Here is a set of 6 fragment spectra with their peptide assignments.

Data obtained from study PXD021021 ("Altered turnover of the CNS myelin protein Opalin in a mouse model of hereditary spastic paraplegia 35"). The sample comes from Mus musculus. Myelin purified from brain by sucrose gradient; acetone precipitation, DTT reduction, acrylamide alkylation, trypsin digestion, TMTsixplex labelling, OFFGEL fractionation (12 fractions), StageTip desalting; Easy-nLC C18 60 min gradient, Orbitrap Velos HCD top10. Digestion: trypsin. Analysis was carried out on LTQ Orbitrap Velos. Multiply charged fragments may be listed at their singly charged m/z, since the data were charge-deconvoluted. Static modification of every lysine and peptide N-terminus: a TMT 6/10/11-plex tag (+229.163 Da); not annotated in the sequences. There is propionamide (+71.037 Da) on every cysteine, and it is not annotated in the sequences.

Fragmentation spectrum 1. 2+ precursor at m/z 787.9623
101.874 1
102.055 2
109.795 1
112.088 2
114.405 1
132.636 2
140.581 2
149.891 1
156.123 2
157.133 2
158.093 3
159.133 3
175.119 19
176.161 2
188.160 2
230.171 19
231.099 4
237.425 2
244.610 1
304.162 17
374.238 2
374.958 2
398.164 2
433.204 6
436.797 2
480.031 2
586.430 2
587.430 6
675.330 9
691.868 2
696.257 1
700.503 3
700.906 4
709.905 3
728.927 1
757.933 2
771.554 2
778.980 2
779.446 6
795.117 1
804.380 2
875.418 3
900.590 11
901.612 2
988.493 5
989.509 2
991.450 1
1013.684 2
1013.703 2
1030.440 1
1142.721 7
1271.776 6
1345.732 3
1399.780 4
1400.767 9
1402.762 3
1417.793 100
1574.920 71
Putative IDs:
- KIAELEEER (confident)
Share of listed intensity explained: 54%
Protein: Microtubule-associated protein 1B (Map1b, P14873)
Identified fragments: 175.119 (y1), 304.162 (y2), 433.204 (y3), 675.330 (y5), 804.380 (y6), 875.418 (y7), 988.493 (y8), 587.430 (b1), 700.503 (b2), 771.554 (b3), 900.590 (b4), 1013.684 (b5), 1142.721 (b6), 1271.776 (b7), 700.906 (b8++), 158.093 (y1-NH3), 779.446 (parent-NH3++), 1574.920 (parent), 102.055 (E immonium), 112.088 (R-NH3 immonium), 230.171 (intact tag)

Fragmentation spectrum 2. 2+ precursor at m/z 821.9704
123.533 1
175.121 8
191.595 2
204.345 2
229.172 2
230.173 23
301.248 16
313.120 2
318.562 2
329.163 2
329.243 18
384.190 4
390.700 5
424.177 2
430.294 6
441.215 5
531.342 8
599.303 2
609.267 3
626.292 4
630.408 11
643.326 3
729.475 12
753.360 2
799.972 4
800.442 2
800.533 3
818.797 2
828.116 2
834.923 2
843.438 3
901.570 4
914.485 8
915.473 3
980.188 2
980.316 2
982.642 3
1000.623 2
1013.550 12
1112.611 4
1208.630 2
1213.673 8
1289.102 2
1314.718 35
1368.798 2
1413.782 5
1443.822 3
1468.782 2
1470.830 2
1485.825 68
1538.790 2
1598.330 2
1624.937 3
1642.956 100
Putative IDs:
- VTTVVATVGQGPER (confident)
Share of listed intensity explained: 69%
Protein: Glycogen synthase kinase-3 alpha (Gsk3a, Q2NL51)
Identified fragments: 175.121 (y1), 643.326 (y6), 843.438 (y8), 914.485 (y9), 1013.550 (y10), 1112.611 (y11), 1213.673 (y12), 1314.718 (y13), 329.243 (b1), 430.294 (b2), 531.342 (b3), 630.408 (b4), 729.475 (b5), 800.533 (b6), 901.570 (b7), 1000.623 (b8), 384.190 (y3-NH3), 441.215 (y4-NH3), 626.292 (y6-NH3), 982.642 (b8-H2O), 301.248 (a1), 1642.956 (parent), 230.173 (intact tag)

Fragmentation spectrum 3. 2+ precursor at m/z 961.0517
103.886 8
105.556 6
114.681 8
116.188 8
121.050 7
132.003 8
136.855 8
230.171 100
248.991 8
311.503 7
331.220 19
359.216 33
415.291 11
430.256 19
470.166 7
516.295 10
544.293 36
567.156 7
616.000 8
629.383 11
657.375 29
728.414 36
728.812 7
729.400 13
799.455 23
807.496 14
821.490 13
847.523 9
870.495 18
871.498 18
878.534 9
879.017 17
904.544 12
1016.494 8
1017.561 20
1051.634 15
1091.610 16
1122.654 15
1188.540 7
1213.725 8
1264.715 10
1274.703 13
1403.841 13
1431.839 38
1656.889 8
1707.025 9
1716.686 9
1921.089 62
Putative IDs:
- EANLAAAFGKPINF (confident)
Share of listed intensity explained: 70%
Protein: Dihydrolipoyl dehydrogenase, mitochondrial (Dld, O08749)
Identified fragments: 847.523 (y5), 904.544 (y6), 1051.634 (y7), 1122.654 (y8), 1264.715 (y10), 359.216 (b1), 430.256 (b2), 544.293 (b3), 657.375 (b4), 728.414 (b5), 799.455 (b6), 870.495 (b7), 1017.561 (b8), 1431.839 (b10), 821.490 (b12++), 331.220 (a1), 516.295 (a3), 629.383 (a4), 1403.841 (a10), 1921.089 (parent), 230.171 (intact tag), 871.498 (b7 isotope)

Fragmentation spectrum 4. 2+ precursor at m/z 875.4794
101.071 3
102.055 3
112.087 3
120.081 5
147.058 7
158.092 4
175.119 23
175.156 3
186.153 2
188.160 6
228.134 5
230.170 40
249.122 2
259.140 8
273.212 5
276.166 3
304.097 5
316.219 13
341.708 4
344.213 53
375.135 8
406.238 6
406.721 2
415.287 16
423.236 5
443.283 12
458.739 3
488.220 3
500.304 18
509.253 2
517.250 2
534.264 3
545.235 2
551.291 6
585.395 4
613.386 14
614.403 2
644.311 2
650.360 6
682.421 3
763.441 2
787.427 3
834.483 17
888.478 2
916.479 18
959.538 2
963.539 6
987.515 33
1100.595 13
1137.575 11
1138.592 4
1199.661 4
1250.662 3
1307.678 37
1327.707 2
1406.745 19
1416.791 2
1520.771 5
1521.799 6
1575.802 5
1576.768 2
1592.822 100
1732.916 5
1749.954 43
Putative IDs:
- NVGLCEAIVQFTR (confident)
Share of listed intensity explained: 72%
Protein: Vacuolar fusion protein CCZ1 homolog (Ccz1, Q8C1Y8)
Identified fragments: 175.119 (y1), 276.166 (y2), 423.236 (y3), 551.291 (y4), 650.360 (y5), 763.441 (y6), 834.483 (y7), 963.539 (y8), 1137.575 (y9), 1250.662 (y10), 1307.678 (y11), 1406.745 (y12), 344.213 (b1), 443.283 (b2), 500.304 (b3), 613.386 (b4), 787.427 (b5), 916.479 (b6), 987.515 (b7), 1100.595 (b8), 1199.661 (b9), 1327.707 (b10), 158.092 (y1-NH3), 259.140 (y2-NH3), 534.264 (y4-NH3), 316.219 (a1), 415.287 (a2), 585.395 (a4), 888.478 (a6), 1749.954 (parent), 228.134 (int. VQ), 249.122 (int. FT), 304.097 (int. CE), 375.135 (int. CEA), 488.220 (int. LCEA), 101.071 (Q immonium), 102.055 (E immonium), 112.087 (R-NH3 immonium), 120.081 (F immonium), 230.170 (intact tag)

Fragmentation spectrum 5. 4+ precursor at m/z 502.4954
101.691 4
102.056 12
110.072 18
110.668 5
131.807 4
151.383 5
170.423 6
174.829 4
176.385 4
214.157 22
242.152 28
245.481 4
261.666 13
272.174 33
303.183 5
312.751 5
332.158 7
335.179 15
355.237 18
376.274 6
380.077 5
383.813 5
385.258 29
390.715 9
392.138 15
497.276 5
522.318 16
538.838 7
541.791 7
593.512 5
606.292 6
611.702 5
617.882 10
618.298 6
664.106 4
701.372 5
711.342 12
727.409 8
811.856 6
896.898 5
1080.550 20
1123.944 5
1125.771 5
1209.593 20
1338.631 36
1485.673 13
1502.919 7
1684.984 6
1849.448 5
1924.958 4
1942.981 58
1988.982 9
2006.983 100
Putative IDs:
- MRETAFDEEM[Oxidation]HLPR (probable)
Share of listed intensity explained: 50%
Protein: G-protein coupled receptor family C group 5 member B (Gprc5b, Q923Z0)
Identified fragments: 272.174 (y2), 385.258 (y3), 522.318 (y4), 261.666 (y4++), 335.179 (y5++), 1080.550 (b7), 1209.593 (b8), 1338.631 (b9), 1485.673 (b10), 811.856 (b11++), 303.183 (y5-CH4SO++), 2006.983 (parent), 102.056 (E immonium), 110.072 (H immonium)

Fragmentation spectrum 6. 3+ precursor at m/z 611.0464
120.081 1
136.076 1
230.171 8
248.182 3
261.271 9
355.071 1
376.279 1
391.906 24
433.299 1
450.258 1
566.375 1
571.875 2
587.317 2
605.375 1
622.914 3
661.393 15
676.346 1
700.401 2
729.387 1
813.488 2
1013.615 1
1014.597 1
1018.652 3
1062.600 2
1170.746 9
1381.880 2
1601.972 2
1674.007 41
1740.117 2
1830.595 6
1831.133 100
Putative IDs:
- GYHLLKPMGK (confident)
Share of listed intensity explained: 61%
Protein: Synaptic vesicle membrane protein VAT-1 homolog (Vat1, Q62465)
Identified fragments: 376.279 (y1), 433.299 (y2), 661.393 (y4), 1018.652 (y5), 566.375 (y6++), 622.914 (y7++), 1381.880 (y8), 450.258 (b2), 587.317 (b3), 700.401 (b4), 813.488 (b5), 1170.746 (b6), 605.375 (parent-NH3+++), 1831.133 (parent), 136.076 (Y immonium), 230.171 (intact tag)